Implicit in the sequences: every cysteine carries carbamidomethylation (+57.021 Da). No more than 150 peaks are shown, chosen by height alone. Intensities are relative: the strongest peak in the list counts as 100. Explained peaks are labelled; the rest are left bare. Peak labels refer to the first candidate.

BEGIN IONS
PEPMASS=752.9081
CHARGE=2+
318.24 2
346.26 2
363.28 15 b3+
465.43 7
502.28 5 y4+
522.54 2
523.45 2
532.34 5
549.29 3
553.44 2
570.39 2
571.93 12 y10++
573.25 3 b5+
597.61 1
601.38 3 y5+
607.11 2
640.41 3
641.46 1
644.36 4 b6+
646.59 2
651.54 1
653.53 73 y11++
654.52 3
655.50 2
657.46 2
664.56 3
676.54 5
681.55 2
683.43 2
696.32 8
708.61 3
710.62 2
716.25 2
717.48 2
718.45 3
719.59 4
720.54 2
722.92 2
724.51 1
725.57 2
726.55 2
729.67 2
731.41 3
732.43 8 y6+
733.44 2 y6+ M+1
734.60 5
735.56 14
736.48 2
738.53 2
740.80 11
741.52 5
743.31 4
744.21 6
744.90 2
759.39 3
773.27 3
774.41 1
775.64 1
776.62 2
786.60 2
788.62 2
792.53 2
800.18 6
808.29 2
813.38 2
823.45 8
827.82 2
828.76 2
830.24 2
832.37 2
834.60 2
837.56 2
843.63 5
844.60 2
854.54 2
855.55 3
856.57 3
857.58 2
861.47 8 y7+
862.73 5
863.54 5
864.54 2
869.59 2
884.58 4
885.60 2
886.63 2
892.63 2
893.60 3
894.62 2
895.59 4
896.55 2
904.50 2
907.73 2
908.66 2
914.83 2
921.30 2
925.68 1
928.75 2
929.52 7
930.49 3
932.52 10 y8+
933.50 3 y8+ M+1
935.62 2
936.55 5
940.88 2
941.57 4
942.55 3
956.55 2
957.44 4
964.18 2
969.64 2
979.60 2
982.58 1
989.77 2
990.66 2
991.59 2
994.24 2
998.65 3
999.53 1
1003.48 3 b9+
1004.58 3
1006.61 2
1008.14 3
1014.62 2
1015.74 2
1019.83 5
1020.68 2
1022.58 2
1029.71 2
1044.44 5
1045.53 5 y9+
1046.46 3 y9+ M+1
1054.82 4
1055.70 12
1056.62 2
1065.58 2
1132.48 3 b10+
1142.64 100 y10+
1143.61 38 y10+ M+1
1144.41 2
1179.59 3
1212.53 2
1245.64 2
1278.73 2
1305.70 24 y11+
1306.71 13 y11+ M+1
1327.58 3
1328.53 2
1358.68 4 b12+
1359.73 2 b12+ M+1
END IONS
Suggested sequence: AQYPIAEMVELLK (firm, 99%)
Modified residues: none
Elemental formula: C69H113N15O20S
Monoisotopic mass: 1503.8007 Da
Error: +0.6 ppm
Matched intensity: 48%
Cleavages seen: 10 of 12
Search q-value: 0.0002
Observed mass: 1503.802 Da

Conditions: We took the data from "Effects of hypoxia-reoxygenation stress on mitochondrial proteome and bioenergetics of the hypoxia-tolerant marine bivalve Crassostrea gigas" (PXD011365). The sample material stems from Magallana gigas. The sample: material: gill mitochondria; extract: phosphoprotein-enriched mitochondrial proteins. The proteins were cleaved with trypsin. Fragment tolerance: 0.5 m/z.